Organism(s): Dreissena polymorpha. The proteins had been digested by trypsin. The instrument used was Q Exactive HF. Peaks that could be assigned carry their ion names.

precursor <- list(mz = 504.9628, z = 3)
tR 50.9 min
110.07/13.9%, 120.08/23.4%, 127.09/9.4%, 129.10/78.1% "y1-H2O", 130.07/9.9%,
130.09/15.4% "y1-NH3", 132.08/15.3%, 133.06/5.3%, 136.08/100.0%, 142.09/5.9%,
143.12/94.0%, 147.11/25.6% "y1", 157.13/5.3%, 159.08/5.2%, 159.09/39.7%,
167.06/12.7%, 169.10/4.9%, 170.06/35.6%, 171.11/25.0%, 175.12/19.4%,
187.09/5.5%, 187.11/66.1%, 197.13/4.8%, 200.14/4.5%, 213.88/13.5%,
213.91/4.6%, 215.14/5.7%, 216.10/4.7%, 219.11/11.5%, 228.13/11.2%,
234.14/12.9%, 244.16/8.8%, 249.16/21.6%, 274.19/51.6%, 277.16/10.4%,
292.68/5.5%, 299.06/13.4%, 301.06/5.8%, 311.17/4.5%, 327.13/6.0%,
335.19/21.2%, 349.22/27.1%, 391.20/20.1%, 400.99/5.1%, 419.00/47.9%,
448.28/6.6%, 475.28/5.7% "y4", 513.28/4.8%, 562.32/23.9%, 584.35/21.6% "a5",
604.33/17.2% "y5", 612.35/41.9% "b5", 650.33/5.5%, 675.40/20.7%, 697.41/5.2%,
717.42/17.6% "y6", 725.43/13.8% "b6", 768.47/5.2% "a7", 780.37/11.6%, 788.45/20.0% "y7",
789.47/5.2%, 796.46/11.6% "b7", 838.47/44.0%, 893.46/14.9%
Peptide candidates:
  VLRNELALENTLK (moderate)
  VIRNELALENTLK (very low)
I/L variants: identical fragment masses.